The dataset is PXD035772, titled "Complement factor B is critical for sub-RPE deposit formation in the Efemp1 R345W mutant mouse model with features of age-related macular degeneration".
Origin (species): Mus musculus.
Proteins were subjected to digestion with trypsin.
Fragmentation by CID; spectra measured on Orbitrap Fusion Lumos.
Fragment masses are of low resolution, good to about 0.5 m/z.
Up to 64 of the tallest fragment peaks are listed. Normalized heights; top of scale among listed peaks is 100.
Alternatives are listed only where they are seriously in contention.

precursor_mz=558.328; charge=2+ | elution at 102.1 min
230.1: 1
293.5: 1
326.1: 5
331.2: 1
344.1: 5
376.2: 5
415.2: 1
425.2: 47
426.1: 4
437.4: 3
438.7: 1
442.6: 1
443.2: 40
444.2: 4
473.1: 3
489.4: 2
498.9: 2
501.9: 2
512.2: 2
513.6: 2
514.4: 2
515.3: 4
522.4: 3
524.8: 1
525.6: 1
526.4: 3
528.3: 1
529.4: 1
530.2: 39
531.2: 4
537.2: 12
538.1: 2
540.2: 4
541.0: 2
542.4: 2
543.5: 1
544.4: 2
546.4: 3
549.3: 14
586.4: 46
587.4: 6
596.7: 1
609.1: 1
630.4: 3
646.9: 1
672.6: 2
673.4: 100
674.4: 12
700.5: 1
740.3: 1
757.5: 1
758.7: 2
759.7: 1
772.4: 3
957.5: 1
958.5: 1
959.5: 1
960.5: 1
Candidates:
#1 (ac)-AETVSPLK(tmt) - near certain, 99%
Modified residues: acetylation on the N-terminus and a TMT 6/10/11-plex tag on K8; Calculated monoisotopic mass: 1114.6437 Da; Matched intensity: 80%; Bond coverage: 6 of 7; Organism: Mus musculus; Stretches of unproven order: P6-L7
Fragment ions: 326.1 [b3-H2O] | 344.1 [b3] | 376.2 [y1] | 425.2 [b4-H2O] | 426.1 [b4-H2O 13C] | 437.4 [y6++] | 443.2 [b4] | 444.2 [b4 13C] | 501.9 [y7++] | 530.2 [b5] | 531.2 [b5 13C] | 549.3 [prec-H2O++] | 586.4 [y3] | 587.4 [y3 13C] | 673.4 [y4] | 674.4 [y4 13C] | 772.4 [y5]